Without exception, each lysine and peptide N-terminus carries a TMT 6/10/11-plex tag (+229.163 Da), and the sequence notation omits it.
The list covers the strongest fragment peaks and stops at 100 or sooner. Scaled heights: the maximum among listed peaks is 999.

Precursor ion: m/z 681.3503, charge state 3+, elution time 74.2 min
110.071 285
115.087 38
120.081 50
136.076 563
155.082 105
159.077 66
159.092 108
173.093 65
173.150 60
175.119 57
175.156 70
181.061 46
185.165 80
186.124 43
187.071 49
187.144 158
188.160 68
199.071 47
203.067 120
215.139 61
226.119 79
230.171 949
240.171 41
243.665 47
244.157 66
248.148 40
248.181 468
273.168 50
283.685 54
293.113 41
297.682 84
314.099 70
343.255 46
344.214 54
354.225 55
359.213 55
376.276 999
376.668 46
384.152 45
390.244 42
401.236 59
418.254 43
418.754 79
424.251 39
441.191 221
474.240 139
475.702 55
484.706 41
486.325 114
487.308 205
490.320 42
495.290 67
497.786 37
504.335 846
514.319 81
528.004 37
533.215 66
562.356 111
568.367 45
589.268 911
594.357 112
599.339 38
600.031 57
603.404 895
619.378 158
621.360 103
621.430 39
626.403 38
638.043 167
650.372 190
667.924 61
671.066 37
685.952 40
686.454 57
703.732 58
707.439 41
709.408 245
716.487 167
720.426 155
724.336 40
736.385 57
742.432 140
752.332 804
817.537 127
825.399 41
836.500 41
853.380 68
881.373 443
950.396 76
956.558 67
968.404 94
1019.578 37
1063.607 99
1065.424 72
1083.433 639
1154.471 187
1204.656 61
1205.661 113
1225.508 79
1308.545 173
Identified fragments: [(376.276, "y1"), (504.335, "y2"), (603.404, "y3"), (716.487, "y4"), (817.537, "y5"), (359.213, "b1"), (474.240, "b2"), (589.268, "b3"), (752.332, "b4"), (881.373, "b5"), (968.404, "b6"), (1083.433, "b7"), (1154.471, "b8"), (1225.508, "b9"), (486.325, "y2-18"), (487.308, "y2-17"), (244.157, "y2-17^2"), (950.396, "b6-18"), (1065.424, "b7-18"), (1308.545, "b10-18"), (724.336, "a4"), (853.380, "a5"), (155.082, "int(AT-18)"), (159.077, "int(DA-28)"), (173.093, "int(AT)"), (187.071, "int(DA)"), (187.144, "int(TI-28)"), (203.067, "int(SD)"), (215.139, "int(TI)"), (293.113, "int(YE)"), (136.076, "imm Y"), (230.171, "intact tag")]
Peptide: EDDYESDAATIVQK (0.99)
Monoisotopic mass: 2041.0257 Da; Error: +1.6 ppm; Explained intensity: 63%; Backbone bonds with an ion: 13 of 13; Organism: Homo sapiens; Order not fixed by the main ion series: none

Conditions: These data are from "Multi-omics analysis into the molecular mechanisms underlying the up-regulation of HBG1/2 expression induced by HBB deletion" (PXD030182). Source organism: Homo sapiens. FASP trypsin digestion, 6-plex TMT labelling, HPLC peptide fractionation, TiO2 phosphopeptide enrichment; nano-LC (EASY-nLC 1000) C18 gradient with formic acid/acetonitrile, Orbitrap Exploris 480, DDA top-15 HCD. Experimental condition: strain: HUDEP2; material: cells; mixed conditions: wild type and HBB knockout. Protease used: trypsin. Fragmentation mode: HCD.